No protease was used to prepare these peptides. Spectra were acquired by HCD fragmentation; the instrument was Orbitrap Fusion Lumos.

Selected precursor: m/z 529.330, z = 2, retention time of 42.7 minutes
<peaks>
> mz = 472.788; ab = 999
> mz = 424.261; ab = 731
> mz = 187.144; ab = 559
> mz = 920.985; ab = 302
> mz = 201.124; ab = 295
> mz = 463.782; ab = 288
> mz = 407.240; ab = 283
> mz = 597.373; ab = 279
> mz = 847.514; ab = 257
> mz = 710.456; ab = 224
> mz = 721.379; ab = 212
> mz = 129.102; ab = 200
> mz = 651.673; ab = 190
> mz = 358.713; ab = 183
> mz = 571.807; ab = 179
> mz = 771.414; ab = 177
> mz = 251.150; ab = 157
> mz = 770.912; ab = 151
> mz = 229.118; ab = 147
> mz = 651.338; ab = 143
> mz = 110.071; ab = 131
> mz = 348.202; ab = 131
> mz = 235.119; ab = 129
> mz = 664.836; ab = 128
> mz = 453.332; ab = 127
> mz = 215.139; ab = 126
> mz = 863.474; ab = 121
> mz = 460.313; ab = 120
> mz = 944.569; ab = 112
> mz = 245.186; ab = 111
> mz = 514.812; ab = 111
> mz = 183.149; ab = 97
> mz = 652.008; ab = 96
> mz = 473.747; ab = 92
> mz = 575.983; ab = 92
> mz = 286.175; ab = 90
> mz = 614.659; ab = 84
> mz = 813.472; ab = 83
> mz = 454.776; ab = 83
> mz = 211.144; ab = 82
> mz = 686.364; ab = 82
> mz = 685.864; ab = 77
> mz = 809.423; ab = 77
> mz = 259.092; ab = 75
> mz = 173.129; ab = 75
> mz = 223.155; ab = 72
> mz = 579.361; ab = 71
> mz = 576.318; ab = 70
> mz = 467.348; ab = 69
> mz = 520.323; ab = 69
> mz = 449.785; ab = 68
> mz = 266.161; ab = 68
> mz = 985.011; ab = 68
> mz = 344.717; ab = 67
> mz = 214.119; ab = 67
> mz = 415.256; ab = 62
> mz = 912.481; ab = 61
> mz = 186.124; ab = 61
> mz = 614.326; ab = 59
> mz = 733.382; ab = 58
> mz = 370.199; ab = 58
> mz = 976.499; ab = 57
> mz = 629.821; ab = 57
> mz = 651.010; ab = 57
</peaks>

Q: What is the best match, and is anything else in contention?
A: IPHIHKSLI
Conf.: very strong

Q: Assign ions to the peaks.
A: 472.788 y8++ | 424.261 y7++ | 201.124 int(SL) | 463.782 b8++ | 407.240 b7++ | 597.373 y5 | 847.514 y7 | 710.456 y6 | 251.150 int(HI) | 110.071 H immonium | 348.202 b3 | 235.119 int(PH) | 460.313 y4 | 944.569 y8 | 245.186 y2 | 183.149 a2 | 813.472 b7 | 454.776 b8-H2O++ | 211.144 b2 | 173.129 int(SL-CO) | 223.155 int(HI-CO) | 579.361 y5-H2O | 520.323 prec-H2O++ | 266.161 int(HK) | 415.256 y7-H2O++